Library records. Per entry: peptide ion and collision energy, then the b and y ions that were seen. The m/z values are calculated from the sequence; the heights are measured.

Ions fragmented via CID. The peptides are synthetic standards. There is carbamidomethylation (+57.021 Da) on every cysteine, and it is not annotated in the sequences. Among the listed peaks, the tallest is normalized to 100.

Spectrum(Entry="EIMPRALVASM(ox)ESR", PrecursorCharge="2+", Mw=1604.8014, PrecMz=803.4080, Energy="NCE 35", mzs=[243.134,262.151,374.174,391.194,398.187,406.228,471.227,490.247,491.281,538.229,568.298,608.315,616.824,625.261,627.328,682.345,696.298,698.365,716.352,738.887,811.449,908.451,910.518,979.488,981.555,1068.587,1135.589,1215.622,1232.642,1344.665,1363.682,1431.697,1476.766], intensities=[2.88,37.23,3.80,5.23,1.18,1.43,2.29,3.62,4.58,3.61,5.33,11.63,20.59,13.39,15.64,14.75,18.70,7.19,49.27,100.00,3.87,7.06,16.67,12.98,17.35,10.02,0.88,26.10,2.61,40.53,1.57,9.24,2.42], ann=["b2","y2","b3","y3","y7(2+)","b7(2+)","b4","y9(2+)","b9(2+)","y4","y10(2+)","b11(2+)","y11(2+)","y5","b5","y12(2+)","y6","b6","b13(2+)","y13(2+)","b7","y8","b8","y9","b9","b10","y10","b11","y11","b12","y12","b13","y13"])

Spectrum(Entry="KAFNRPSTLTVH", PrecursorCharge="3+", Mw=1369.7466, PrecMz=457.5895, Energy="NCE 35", mzs=[156.077,200.139,231.129,235.142,255.145,285.666,309.180,329.182,347.208,356.193,377.708,401.222,451.746,461.251,469.277,508.288,512.780,558.812,570.325,586.315,608.346,617.352,621.833,657.357,754.409,801.437,902.484,910.510,1015.568,1024.553,1116.616], intensities=[17.68,1.87,0.12,2.13,1.20,0.22,0.85,1.95,0.44,0.93,0.78,0.54,85.16,0.18,0.82,1.62,3.14,6.82,0.91,45.41,31.01,1.03,100.00,0.93,1.12,0.05,0.25,0.05,0.56,0.11,0.31], ann=["y1","b2","b4(2+)","y4(2+)","y2","y5(2+)","b5(2+)","y6(2+)","b3","y3","y7(2+)","b7(2+)","b8(2+)","b4","y4","b9(2+)","y9(2+)","b10(2+)","y5","y10(2+)","b11(2+)","b5","y11(2+)","y6","y7","b7","b8","y8","b9","y9","b10"])

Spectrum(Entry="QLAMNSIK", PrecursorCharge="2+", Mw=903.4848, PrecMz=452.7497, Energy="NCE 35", mzs=[147.113,242.150,260.197,313.187,332.178,347.229,444.228,461.272,558.270,592.312,645.302,663.349,758.387,776.433], intensities=[1.05,1.00,0.42,0.41,3.47,2.43,100.00,9.07,0.06,4.15,0.12,5.28,0.27,0.59], ann=["y1","b2","y2","b3","y6(2+)","y3","b4","y4","b5","y5","b6","y6","b7","y7"])

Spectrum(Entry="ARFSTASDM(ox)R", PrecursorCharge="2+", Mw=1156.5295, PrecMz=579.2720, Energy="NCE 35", mzs=[175.119,228.146,282.150,298.129,322.154,361.185,375.214,392.169,418.698,437.181,462.246,465.703,492.216,524.213,543.753,563.294,595.250,634.331,696.298,721.363,783.330,836.390,930.399,983.425], intensities=[0.80,1.44,0.08,0.10,41.94,0.07,0.25,0.16,0.24,0.15,0.58,0.86,0.20,0.73,0.74,1.33,0.74,1.14,0.77,0.67,1.32,100.00,3.03,1.71], ann=["y1","b2","b5(2+)","y5(2+)","y2","b7(2+)","b3","y7(2+)","b8(2+)","y3","b4","y8(2+)","b9(2+)","y4","y9(2+)","b5","y5","b6","y6","b7","y7","b8","y8","b9"])

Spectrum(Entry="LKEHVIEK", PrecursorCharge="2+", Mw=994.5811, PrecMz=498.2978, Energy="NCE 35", mzs=[147.113,242.186,276.155,304.182,313.187,360.724,371.229,389.239,425.245,441.756,488.308,508.288,607.356,625.367,720.440,754.409,849.483,882.504], intensities=[5.53,15.70,9.05,3.19,5.28,2.76,15.83,15.14,4.97,40.09,0.66,7.28,9.33,37.65,17.71,100.00,29.08,3.06], ann=["y1","b2","y2","b5(2+)","y5(2+)","b6(2+)","b3","y3","b7(2+)","y7(2+)","y4","b4","b5","y5","b6","y6","b7","y7"])

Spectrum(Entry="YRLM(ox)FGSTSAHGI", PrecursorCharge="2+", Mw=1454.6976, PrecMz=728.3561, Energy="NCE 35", mzs=[320.172,326.182,365.180,397.219,433.256,436.210,484.251,512.232,530.250,580.291,585.299,634.298,662.809,672.331,784.381,871.413,876.421,972.461,1023.456,1059.493,1130.530,1136.541,1267.589], intensities=[4.34,26.54,2.49,4.42,5.04,0.50,9.78,2.66,4.01,14.00,7.24,82.32,98.44,27.91,6.76,6.88,8.12,10.93,4.09,12.39,100.00,8.25,1.48], ann=["b2","y3","y8(2+)","y4","b3","b7(2+)","y5","y10(2+)","b9(2+)","b4","y6","b11(2+)","b12(2+)","y7","b6","b7","y9","b8","y10","b9","b10","y11","b11"])

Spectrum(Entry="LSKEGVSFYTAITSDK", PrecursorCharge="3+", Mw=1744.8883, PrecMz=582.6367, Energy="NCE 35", mzs=[165.113,175.090,201.123,258.145,262.140,282.155,307.679,317.674,329.218,349.172,351.195,368.198,424.729,450.219,458.261,506.261,515.282,523.264,556.785,563.304,566.780,592.303,614.351,616.314,634.341,644.825,648.845,699.369,701.383,709.346,735.388,742.885,773.393,800.399,816.909,848.451,898.452,1011.515,1045.520,1112.562,1132.552,1183.599,1288.642], intensities=[0.08,0.55,3.78,1.37,4.29,2.20,1.63,1.70,5.10,26.86,3.69,12.56,7.71,81.01,4.29,18.85,3.29,9.51,32.06,91.89,18.99,10.47,27.81,4.97,80.81,2.98,16.06,24.38,22.13,2.21,100.00,6.52,23.52,7.34,23.06,28.25,37.28,11.30,2.91,1.55,1.89,2.29,0.11], ann=["b3(2+)","y3(2+)","b2","b5(2+)","y2","y5(2+)","b6(2+)","y6(2+)","b3","y3","b7(2+)","y7(2+)","b8(2+)","y4","b4","b9(2+)","b5","y9(2+)","b10(2+)","y5","y10(2+)","b11(2+)","b6","y11(2+)","y6","y12(2+)","b12(2+)","b13(2+)","b7","y13(2+)","y7","b14(2+)","y14(2+)","b15(2+)","y15(2+)","b8","y8","b9","y9","b10","y10","b11","y12"])